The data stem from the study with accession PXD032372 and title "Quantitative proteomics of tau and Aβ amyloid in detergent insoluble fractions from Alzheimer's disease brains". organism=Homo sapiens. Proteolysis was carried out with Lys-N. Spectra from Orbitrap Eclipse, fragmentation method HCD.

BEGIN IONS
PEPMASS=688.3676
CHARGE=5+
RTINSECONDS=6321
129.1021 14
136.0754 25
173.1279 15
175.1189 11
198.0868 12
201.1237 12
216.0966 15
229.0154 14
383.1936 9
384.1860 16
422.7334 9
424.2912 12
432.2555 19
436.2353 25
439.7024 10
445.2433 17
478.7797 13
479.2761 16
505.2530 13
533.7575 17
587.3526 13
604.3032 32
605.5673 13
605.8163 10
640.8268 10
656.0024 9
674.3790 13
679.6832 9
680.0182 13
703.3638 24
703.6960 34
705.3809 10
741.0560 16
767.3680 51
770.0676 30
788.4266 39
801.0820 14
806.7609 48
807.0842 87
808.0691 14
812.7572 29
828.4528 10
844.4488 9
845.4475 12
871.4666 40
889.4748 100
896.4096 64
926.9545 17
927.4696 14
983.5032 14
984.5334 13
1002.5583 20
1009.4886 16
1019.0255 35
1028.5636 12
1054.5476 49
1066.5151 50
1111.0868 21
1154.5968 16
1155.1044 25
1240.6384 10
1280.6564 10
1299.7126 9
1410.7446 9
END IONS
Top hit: KPVVYSNTIQSLAAIVRAMDTLGIEYGDKER
Certainty: firm, 99%
Mods: none | Elemental formula: C151H249N41O48S | Intensity explained: 73% | Bond coverage: 20 of 30 | From protein: Guanine nucleotide-binding protein G(o) subunit alpha (GNAO1, P09471) | Location: 70-100
Marked peaks: y1 = 175.12, y3 = 432.26, y5 = 604.30, y6 = 767.37, y6^2 = 384.19, y7 = 896.41, y8 = 1009.49, y8^2 = 505.25, y9 = 1066.52, y9^2 = 533.76, y11 = 1280.66, y11^2 = 640.83, y16^2 = 926.95, y17^2 = 983.50, y17^3 = 656.00, y18^2 = 1019.03, y18^3 = 679.68, y19^2 = 1054.55, y19^3 = 703.36, y20^2 = 1111.09, y20^3 = 741.06, y21^2 = 1154.60, y21^3 = 770.07, y22^3 = 812.76, b4 = 424.29, b5 = 587.35, b6 = 674.38, b7 = 788.43, b8 = 889.47, b8^2 = 445.24, b9 = 1002.56, y7-H2O^2 = 439.70, b8-H2O = 871.47, b8-H2O^2 = 436.24, internal SL-CO = 173.13, internal NT-H2O = 198.09, internal SL = 201.12, internal NT = 216.10, immonium Y = 136.08, y18^3 isotope = 680.02, y19^3 isotope = 703.70, y21^2 isotope = 1155.10